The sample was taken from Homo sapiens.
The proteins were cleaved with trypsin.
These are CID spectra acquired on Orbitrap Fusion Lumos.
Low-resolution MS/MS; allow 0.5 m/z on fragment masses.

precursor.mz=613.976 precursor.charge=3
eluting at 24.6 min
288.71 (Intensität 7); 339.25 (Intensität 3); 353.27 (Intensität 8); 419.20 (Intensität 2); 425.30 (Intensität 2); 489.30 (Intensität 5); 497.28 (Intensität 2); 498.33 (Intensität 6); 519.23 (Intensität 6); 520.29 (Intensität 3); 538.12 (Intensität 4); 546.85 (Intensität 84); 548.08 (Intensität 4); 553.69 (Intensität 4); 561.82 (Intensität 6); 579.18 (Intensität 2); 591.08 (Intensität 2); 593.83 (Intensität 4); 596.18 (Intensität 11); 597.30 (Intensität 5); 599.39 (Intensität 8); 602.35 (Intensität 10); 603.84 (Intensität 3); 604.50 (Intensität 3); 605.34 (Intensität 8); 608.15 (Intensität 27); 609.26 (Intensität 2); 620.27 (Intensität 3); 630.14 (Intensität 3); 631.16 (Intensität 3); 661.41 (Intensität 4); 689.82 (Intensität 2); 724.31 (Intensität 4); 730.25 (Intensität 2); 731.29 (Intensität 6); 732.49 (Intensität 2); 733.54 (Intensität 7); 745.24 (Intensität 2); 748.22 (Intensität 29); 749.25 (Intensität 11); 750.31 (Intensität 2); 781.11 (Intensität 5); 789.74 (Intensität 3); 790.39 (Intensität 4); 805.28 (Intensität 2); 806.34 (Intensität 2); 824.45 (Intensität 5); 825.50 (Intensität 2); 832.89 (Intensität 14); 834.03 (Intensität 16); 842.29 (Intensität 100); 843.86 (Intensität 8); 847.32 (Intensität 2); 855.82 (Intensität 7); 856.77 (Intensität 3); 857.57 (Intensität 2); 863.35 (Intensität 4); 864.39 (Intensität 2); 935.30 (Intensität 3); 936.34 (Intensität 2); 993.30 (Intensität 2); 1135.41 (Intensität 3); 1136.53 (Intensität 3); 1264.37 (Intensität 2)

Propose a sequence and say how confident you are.
(+304.21)-RDEGSQDQTGSLSR (almost certain)

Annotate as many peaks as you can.
519.23 is y5 | 546.85 is b7++ | 602.35 is y6-H2O or b8-NH3++ | 608.15 is p-H2O+++ | 620.27 is y6 | 661.41 is b9++ | 689.82 is b10++ | 733.54 is b11++ | 748.22 is y7 | 749.25 is y7 isotope | 863.35 is y8 | 864.39 is y8 isotope | 1135.41 is y11

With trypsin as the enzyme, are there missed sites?
Cleavage did not occur after R1; the total is 1.